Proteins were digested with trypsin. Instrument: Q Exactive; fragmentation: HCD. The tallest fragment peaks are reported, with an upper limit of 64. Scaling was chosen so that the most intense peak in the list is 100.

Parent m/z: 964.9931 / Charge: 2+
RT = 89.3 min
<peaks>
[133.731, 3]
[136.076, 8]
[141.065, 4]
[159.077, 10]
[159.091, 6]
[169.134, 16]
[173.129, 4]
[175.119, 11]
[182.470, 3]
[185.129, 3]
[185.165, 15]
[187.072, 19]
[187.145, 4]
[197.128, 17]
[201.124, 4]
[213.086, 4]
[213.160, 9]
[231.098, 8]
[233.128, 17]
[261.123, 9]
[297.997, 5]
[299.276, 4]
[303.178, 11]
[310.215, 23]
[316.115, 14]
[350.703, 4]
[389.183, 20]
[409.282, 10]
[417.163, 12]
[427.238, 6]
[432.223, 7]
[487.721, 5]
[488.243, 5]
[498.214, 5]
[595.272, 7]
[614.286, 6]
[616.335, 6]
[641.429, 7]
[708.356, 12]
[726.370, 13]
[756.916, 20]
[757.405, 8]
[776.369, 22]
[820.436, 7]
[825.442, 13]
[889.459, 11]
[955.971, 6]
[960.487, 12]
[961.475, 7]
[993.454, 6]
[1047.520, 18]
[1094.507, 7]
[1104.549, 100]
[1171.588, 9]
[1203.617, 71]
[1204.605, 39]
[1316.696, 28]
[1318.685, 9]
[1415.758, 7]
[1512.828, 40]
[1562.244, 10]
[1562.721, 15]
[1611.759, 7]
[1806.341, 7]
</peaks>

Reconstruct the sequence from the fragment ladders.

Precursor m/z 964.9931 at 2+ works out to 1927.972 Da neutral mass.

y ladder as read from the C-terminus, with water plus a proton (19.018) as the base:
y1 175.119: +156.101 = R
y2 303.178: +128.059 = Q
y3 432.223: +129.045 = E
y5 616.335: +184.112 = possibly A + L/I
y6 776.369: +160.034 = C(+57.02)
y7 889.459: +113.090 = L/I
y8 960.487: +71.028 = A
y9 1047.520: +87.033 = S
y10 1104.549: +57.029 = G
y11 1203.617: +99.068 = V
y12 1316.696: +113.079 = L/I
y13 1415.758: +99.062 = V
y14 1512.828: +97.070 = P
Subtract the last y ion from the whole peptide (MH+): 416.15 = a gap, not read here

b series (read from the N-terminus; start 1.007, a proton):
b(n) 187.072: +186.065 = possibly W, or A + D, or E + G
b(n) 316.115: +129.043 = E
b(n) 417.163: +101.048 = T
b(n) 726.370: +309.207 = a gap, not read here
b(n) 825.442: +99.072 = V

What the steps support is (186.065 Da)ETPVLVGSALC(+57.02)(184.112 Da)EQR; they leave the rest open. Read L as L or I.

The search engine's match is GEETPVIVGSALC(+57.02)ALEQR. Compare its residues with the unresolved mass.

- GE: calculated 186.064, observed 186.065
- AL: calculated 184.121, observed 184.112
The peptide's calculated mass is 1927.967 Da.

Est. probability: 99%
Labelled peaks: 159.077: a2, 169.134: PV-CO internal, 175.119: y1, 185.129: AL internal, 185.165: VI-CO internal, 187.072: b2, 197.128: PV internal, 213.086: ET-H2O internal, 213.160: VI internal, 231.098: ET internal, 303.178: y2, 310.215: PVI internal, 316.115: b3, 409.282: PVIV internal, 417.163: b4, 432.223: y3, 595.272: b6-H2O, 616.335: y5, 708.356: b7-H2O, 726.370: b7, 756.916: y14++, 776.369: y6, 825.442: b8, 889.459: y7, 960.487: y8, 1047.520: y9, 1104.549: y10, 1203.617: y11, 1316.696: y12, 1415.758: y13, 1512.828: y14